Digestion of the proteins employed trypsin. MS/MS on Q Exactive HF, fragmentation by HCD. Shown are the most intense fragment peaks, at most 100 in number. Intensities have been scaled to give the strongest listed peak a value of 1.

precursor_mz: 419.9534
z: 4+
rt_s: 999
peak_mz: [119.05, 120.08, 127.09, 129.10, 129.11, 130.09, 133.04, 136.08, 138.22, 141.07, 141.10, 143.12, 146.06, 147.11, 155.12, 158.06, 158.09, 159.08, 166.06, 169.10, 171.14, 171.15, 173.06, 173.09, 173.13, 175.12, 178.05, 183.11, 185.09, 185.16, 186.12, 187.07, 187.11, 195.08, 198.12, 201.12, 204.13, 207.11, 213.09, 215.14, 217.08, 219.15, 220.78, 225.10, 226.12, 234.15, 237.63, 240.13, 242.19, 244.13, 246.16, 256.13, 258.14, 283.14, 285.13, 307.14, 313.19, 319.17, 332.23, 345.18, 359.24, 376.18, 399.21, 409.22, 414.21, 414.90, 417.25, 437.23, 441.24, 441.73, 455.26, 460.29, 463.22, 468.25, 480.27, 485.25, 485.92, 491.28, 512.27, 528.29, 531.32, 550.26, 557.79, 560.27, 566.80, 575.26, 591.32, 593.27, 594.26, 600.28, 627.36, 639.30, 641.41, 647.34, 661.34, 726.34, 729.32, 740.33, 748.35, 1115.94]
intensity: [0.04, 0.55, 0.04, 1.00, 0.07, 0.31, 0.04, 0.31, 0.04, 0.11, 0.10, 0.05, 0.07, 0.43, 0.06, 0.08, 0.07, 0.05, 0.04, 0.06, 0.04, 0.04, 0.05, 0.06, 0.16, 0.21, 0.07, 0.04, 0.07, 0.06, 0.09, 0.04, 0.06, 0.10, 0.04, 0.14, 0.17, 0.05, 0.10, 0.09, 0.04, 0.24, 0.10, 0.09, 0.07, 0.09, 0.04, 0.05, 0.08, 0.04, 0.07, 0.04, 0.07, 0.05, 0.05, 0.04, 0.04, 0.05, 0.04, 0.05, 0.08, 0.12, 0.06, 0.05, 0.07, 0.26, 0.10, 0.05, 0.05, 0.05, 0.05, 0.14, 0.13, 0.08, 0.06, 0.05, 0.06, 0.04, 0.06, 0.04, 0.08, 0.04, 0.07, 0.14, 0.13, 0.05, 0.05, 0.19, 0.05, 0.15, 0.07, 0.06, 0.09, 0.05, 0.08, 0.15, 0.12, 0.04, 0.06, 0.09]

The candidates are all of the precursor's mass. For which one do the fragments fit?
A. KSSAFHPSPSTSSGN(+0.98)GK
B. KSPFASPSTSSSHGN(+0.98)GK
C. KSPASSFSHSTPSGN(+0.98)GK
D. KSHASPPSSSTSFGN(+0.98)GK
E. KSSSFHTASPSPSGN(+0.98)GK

Answer: C (KSPASSFSHSTPSGN(+0.98)GK). Matched b and y ion counts: 5 for A, 6 for B, 8 for C, 5 for D and 6 for E.

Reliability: 0.99
Fragment assignments: y1 at 147.11, y2 at 204.13, y3 at 319.17, y4 at 376.18, y5 at 463.22, y6 at 560.27, y8 at 748.35, b3 at 313.19, y1-H2O at 129.10, y1-NH3 at 130.09, y2-H2O at 186.12, y2-NH3 at 187.11, b2-H2O at 198.12, b11-H2O++ at 550.26, imm F at 120.08